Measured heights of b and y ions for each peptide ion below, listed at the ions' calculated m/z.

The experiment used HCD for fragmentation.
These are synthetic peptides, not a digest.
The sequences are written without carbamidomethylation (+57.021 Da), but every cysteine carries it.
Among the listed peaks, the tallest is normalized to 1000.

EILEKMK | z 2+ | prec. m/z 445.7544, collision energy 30
MZ=147.1128|INT=230 <y(1)>, MZ=243.1339|INT=270 <b(2)>, MZ=278.1533|INT=270 <y(2)>, MZ=324.6911|INT=370 <y(5)^2+>, MZ=356.2180|INT=10 <b(3)>, MZ=381.2331|INT=70 <y(6)^2+>, MZ=406.2483|INT=350 <y(3)>, MZ=535.2908|INT=560 <y(4)>, MZ=648.3749|INT=1000 <y(5)>, MZ=744.3961|INT=50 <b(6)>
MZ=761.4590|INT=30 <y(6)>

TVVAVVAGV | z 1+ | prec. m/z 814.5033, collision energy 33
MZ=175.1077|INT=30 <y(2)>, MZ=201.1234|INT=300 <b(2)>, MZ=246.1448|INT=60 <y(3)>, MZ=300.1918|INT=480 <b(3)>, MZ=345.2133|INT=30 <y(4)>, MZ=371.2289|INT=1000 <b(4)>, MZ=470.2973|INT=430 <b(5)>, MZ=569.3657|INT=60 <b(6)>

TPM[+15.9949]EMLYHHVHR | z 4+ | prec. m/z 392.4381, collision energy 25
MZ=175.1190|INT=180 <y(1)>, MZ=206.1268|INT=50 <y(3)^2+>, MZ=229.1262|INT=50 <y(5)^3+>, MZ=274.6562|INT=210 <y(4)^2+>, MZ=283.4807|INT=80 <y(6)^3+>, MZ=312.1779|INT=180 <y(2)>, MZ=321.1754|INT=30 <y(7)^3+>, MZ=343.1857|INT=570 <y(5)^2+>, MZ=346.1431|INT=40 <b(3)>, MZ=411.2463|INT=220 <y(3)>
MZ=424.7173|INT=1000 <y(6)^2+>, MZ=456.8815|INT=40 <y(10)^3+>, MZ=475.1857|INT=420 <b(4)>, MZ=481.2594|INT=530 <y(7)^2+>, MZ=489.2324|INT=580 <y(11)^3+>, MZ=546.7796|INT=140 <y(8)^2+>, MZ=548.3052|INT=460 <y(4)>, MZ=578.7493|INT=30 <b(9)^2+>, MZ=606.2262|INT=180 <b(5)>, MZ=611.3009|INT=110 <y(9)^2+>
MZ=684.8186|INT=80 <y(10)^2+>, MZ=685.3641|INT=90 <y(5)>

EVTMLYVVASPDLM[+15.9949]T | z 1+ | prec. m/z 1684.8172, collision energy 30
MZ=267.1009|INT=150 <y(2)>, MZ=330.1660|INT=130 <b(3)>, MZ=380.1850|INT=100 <y(3)>, MZ=461.2065|INT=140 <b(4)>, MZ=574.2905|INT=330 <b(5)>, MZ=592.2647|INT=1000 <y(5)>, MZ=679.2967|INT=310 <y(6)>, MZ=737.3538|INT=460 <b(6)>, MZ=836.4222|INT=360 <b(7)>, MZ=935.4907|INT=170 <b(8)>

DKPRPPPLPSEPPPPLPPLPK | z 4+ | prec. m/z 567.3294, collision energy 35
MZ=147.1128|INT=220 <y(1)>, MZ=244.1292|INT=50 <b(2)>, MZ=244.1656|INT=160 <y(2)>, MZ=276.1812|INT=30 <y(5)^2+>, MZ=346.1979|INT=30 <b(6)^2+>, MZ=357.2496|INT=20 <y(3)>, MZ=394.7243|INT=40 <b(7)^2+>, MZ=429.7760|INT=210 <y(8)^2+>, MZ=437.9067|INT=30 <b(12)^3+>, MZ=451.2664|INT=120 <b(8)^2+>
MZ=454.3024|INT=40 <y(4)>, MZ=470.2576|INT=30 <b(13)^3+>, MZ=478.3024|INT=140 <y(9)^2+>, MZ=497.2831|INT=90 <b(4)>, MZ=499.7927|INT=70 <b(9)^2+>, MZ=526.8288|INT=180 <y(10)^2+>, MZ=543.3087|INT=110 <b(10)^2+>, MZ=551.3552|INT=560 <y(5)>, MZ=594.3358|INT=60 <b(5)>, MZ=607.8300|INT=1000 <b(11)^2+>
MZ=656.3564|INT=230 <b(12)^2+>, MZ=664.4392|INT=40 <y(6)>, MZ=704.8828|INT=40 <b(13)^2+>, MZ=707.4016|INT=20 <b(20)^3+>, MZ=753.4092|INT=30 <b(14)^2+>, MZ=761.4920|INT=360 <y(7)>, MZ=858.5447|INT=390 <y(8)>, MZ=901.5254|INT=260 <b(8)>, MZ=955.5975|INT=70 <y(9)>, MZ=1060.5988|INT=30 <b(20)^2+>

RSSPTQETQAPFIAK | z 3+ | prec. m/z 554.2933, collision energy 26
MZ=147.1128|INT=90 <y(1)>, MZ=214.6162|INT=10 <b(4)^2+>, MZ=218.1499|INT=220 <y(2)>, MZ=244.1404|INT=50 <b(2)>, MZ=265.1401|INT=90 <b(5)^2+>, MZ=288.1812|INT=160 <y(5)^2+>, MZ=323.6998|INT=60 <y(6)^2+>, MZ=329.1694|INT=50 <b(6)^2+>, MZ=331.1725|INT=270 <b(3)>, MZ=331.2340|INT=90 <y(3)>
MZ=393.6907|INT=360 <b(7)^2+>, MZ=428.2252|INT=20 <b(4)>, MZ=438.2529|INT=120 <y(8)^2+>, MZ=444.2145|INT=390 <b(8)^2+>, MZ=478.3024|INT=50 <y(4)>, MZ=508.2438|INT=60 <b(9)^2+>, MZ=529.2729|INT=760 <b(5)>, MZ=543.7623|INT=220 <b(10)^2+>, MZ=575.3552|INT=1000 <y(5)>, MZ=646.3923|INT=990 <y(6)>
MZ=657.3315|INT=860 <b(6)>, MZ=774.4509|INT=690 <y(7)>, MZ=786.3741|INT=780 <b(7)>, MZ=875.4985|INT=630 <y(8)>, MZ=887.4218|INT=110 <b(8)>, MZ=1004.5411|INT=370 <y(9)>, MZ=1015.4803|INT=70 <b(9)>, MZ=1086.5175|INT=70 <b(10)>, MZ=1132.5997|INT=20 <y(10)>

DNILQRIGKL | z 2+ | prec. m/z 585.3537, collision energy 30
MZ=132.1019|INT=20 <y(1)>, MZ=230.0771|INT=1000 <b(2)>, MZ=260.1969|INT=90 <y(2)>, MZ=317.2183|INT=120 <y(3)>, MZ=343.1612|INT=430 <b(3)>, MZ=414.2767|INT=80 <y(7)^2+>, MZ=430.3024|INT=60 <y(4)>, MZ=456.2453|INT=70 <b(4)>, MZ=470.8188|INT=200 <y(8)^2+>, MZ=519.8063|INT=30 <b(9)^2+>
MZ=527.8402|INT=170 <y(9)^2+>, MZ=586.4035|INT=170 <y(5)>, MZ=714.4621|INT=470 <y(6)>, MZ=740.4050|INT=100 <b(6)>, MZ=827.5461|INT=700 <y(7)>, MZ=853.4890|INT=120 <b(7)>, MZ=910.5105|INT=120 <b(8)>, MZ=940.6302|INT=130 <y(8)>, MZ=1038.6055|INT=20 <b(9)>

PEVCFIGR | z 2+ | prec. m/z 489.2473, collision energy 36
MZ=175.1190|INT=230 <y(1)>, MZ=227.1026|INT=970 <b(2)>, MZ=232.1404|INT=170 <y(2)>, MZ=326.1711|INT=110 <b(3)>, MZ=326.6654|INT=10 <y(5)^2+>, MZ=345.2245|INT=150 <y(3)>, MZ=486.2017|INT=30 <b(4)>, MZ=492.2929|INT=290 <y(4)>, MZ=652.3235|INT=760 <y(5)>, MZ=751.3920|INT=1000 <y(6)>
MZ=880.4346|INT=710 <y(7)>

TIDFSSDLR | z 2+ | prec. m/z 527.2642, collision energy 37
MZ=175.1190|INT=160 <y(1)>, MZ=215.1390|INT=180 <b(2)>, MZ=288.2030|INT=940 <y(2)>, MZ=330.1660|INT=110 <b(3)>, MZ=403.2299|INT=20 <y(3)>, MZ=490.2620|INT=50 <y(4)>, MZ=577.2940|INT=210 <y(5)>, MZ=724.3624|INT=400 <y(6)>, MZ=839.3893|INT=1000 <y(7)>, MZ=952.4734|INT=20 <y(8)>